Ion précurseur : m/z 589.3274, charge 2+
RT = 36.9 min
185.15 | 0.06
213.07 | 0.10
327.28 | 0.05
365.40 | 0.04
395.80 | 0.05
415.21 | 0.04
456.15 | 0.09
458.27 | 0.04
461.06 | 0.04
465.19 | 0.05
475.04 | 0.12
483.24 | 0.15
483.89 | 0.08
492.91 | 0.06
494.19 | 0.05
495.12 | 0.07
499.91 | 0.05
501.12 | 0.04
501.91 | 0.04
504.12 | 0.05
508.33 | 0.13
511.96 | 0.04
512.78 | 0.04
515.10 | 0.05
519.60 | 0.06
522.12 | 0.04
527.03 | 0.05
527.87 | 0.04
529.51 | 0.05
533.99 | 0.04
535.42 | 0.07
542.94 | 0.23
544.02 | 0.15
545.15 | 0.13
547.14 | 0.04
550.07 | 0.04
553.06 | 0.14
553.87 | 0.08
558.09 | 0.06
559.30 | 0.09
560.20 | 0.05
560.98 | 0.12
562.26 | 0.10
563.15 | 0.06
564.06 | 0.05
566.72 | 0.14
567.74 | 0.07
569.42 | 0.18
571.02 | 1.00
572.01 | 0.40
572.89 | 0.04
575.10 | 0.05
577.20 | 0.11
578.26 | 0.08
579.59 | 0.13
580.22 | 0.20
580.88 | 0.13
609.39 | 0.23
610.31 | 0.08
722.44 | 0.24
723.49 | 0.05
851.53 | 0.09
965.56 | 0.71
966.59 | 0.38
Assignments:
569.42  y5
508.33  b5
609.39  b6
722.44  b7
580.22  precursor-H2O++
610.31  b6 isotope
723.49  b7 isotope
Best hit: FSDGTTLVIPK
Confidence in the match: 0.50
Alternatives: none found
Precursor neutral mass: 1176.640 Da

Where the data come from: Material from Staphylococcus aureus was analysed. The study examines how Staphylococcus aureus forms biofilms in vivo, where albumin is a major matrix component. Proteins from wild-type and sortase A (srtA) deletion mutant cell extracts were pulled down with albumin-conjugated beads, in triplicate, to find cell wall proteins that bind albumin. The sample: genotype: srtA deletion; treatment: albumin bait; extract: albumin pull-down. Protein cleavage by trypsin. These are CID spectra acquired on LTQ Orbitrap Elite. Fragment m/z values are accurate only to about 0.5.